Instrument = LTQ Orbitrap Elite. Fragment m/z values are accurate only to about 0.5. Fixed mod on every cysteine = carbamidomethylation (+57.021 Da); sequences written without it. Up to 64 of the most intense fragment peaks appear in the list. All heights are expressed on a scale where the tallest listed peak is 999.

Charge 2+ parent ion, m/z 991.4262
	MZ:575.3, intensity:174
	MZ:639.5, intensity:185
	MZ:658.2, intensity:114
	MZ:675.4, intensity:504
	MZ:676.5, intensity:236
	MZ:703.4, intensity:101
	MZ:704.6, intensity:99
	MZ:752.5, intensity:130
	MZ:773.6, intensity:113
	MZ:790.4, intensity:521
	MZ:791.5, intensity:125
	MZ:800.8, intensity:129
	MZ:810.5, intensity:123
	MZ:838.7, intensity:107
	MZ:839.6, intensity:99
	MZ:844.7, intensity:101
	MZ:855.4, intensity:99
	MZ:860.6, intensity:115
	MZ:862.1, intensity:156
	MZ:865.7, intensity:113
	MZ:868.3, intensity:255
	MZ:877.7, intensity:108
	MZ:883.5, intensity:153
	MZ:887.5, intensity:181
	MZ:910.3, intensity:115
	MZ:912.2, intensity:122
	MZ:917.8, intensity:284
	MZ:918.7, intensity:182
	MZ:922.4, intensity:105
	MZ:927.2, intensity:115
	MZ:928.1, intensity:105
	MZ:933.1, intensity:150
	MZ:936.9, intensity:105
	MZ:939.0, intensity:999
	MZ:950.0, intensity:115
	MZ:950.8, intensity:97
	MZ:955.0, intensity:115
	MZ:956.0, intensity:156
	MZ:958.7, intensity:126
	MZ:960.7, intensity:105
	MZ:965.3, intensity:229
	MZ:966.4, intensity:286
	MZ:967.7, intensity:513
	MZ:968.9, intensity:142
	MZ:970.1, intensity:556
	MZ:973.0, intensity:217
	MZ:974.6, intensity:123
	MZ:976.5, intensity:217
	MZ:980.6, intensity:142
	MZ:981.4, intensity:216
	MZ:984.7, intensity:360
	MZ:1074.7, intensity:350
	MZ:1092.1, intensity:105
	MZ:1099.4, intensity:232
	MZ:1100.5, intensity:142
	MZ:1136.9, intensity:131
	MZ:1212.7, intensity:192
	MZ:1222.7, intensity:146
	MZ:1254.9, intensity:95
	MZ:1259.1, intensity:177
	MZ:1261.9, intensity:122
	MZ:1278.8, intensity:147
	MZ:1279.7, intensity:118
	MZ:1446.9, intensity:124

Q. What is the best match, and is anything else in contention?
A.
#1 FVMDGGYLDPPDNCPER [0.99]

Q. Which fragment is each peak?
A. 675.4 y5, 676.5 y5 isotope, 752.5 b7-18, 790.4 y6, 791.5 y6 isotope, 883.5 b8, 887.5 y7, 980.6 b9-18, 984.7 y8, 1099.4 y9, 1100.5 y9 isotope, 1212.7 y10

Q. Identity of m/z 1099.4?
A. m/z: 1099.4 | Ion: y9 | Description: the last 9 residues (DPPDNCPER), charge 1+